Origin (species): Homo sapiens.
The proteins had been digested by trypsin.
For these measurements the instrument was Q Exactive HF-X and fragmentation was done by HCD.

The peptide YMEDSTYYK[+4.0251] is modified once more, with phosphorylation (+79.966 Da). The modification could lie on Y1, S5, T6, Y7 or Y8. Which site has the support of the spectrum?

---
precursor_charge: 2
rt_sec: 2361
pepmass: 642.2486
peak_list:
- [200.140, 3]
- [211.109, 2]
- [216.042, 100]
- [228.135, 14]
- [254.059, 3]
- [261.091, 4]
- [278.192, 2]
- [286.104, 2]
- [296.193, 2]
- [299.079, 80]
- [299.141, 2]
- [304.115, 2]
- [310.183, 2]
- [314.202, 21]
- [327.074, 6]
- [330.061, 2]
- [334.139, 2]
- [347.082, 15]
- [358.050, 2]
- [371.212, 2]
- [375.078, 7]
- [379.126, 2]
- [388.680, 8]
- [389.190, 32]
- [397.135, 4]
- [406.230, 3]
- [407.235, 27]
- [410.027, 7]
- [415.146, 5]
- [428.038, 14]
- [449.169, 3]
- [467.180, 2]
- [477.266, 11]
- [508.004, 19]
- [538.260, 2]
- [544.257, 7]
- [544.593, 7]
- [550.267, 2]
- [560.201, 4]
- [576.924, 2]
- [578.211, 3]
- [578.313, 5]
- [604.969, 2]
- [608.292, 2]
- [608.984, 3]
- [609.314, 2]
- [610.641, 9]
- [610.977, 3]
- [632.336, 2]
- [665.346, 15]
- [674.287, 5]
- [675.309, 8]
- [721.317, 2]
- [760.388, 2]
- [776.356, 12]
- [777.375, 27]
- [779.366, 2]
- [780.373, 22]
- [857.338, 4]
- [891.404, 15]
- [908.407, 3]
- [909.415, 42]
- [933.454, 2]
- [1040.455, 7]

The position is Y1, as in Y[+79.9663]MEDSTYYK[+4.0251]. The observation of y5+ at 665.346, y6+ at 780.373 and y7+ at 909.415 is consistent with Y1 and inconsistent with S5. The signal assigned to y5+ at 665.346, y6+ at 780.373 and y7+ at 909.415 is compatible with Y1 and not with T6. y5+ at 665.346, y6+ at 780.373 and y7+ at 909.415 can be explained by Y1 but not by Y7.

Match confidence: 99%
Fragment ions:
314.202 → y2+
477.266 → y3+
578.313 → y4+
665.346 → y5+
780.373 → y6+
909.415 → y7+
1040.455 → y8+
375.078 → b2+
296.193 → y2-H2O+
891.404 → y7-H2O+
216.042 → a1+
347.082 → a2+
261.091 → int(ME)
286.104 → int(DST-H2O)
304.115 → int(DST)
467.180 → int(DSTY)